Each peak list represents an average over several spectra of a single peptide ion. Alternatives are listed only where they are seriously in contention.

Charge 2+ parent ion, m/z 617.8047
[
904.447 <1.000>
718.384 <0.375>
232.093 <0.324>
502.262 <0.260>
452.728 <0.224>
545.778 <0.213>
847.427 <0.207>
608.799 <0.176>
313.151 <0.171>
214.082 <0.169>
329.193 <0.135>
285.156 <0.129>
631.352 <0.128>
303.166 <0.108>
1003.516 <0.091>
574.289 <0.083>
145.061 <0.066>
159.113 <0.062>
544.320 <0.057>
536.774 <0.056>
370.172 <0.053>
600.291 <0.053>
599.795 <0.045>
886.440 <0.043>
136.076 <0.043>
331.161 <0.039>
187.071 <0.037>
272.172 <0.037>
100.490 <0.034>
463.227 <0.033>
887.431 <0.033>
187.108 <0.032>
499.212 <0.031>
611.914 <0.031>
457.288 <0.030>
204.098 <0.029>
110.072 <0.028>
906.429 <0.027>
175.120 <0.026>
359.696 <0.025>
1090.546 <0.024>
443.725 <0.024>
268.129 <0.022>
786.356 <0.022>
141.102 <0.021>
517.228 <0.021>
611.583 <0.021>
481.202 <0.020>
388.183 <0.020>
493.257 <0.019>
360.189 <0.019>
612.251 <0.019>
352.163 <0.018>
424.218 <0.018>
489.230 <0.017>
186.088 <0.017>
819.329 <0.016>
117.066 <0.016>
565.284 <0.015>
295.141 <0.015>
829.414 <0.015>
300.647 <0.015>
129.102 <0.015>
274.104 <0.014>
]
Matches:
  SGSVGESSSKGPR, very high
Modifications: none
Calculated monoisotopic mass: 1233.5949 Da
Bonds covered: 12 of 12
Stretches of unproven order: none
Annotated peaks:
y9	904.447
y7	718.384
b3	232.093
y10++	502.262
y9++	452.728
y11++	545.778
y8	847.427
p-H2O++	608.799
b4-H2O	313.151
b3-H2O	214.082
y3	329.193
y6	631.352
a4	303.166
y10	1003.516
y12++	574.289
b2	145.061
int. SV-CO	159.113
y5	544.320
y11-H2O++	536.774
b5-H2O	370.172
y9-H2O	886.440
b4	331.161
int. GE	187.071
y2	272.172
y9-H2O 13C	887.431
int. SV	187.108
b6-H2O	499.212
y4	457.288
a3	204.098
y1	175.120
y7++	359.696
y11	1090.546
y9-H2O++	443.725
b6	517.228
b5	388.183
y10-H2O++	493.257
a5	360.189
y8++	424.218
a6	489.230
a2	117.066
y12-H2O++	565.284
y8-H2O	829.414
int. GES	274.104

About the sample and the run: The biological material was derived from Escherichia coli. Fragmentation | HCD.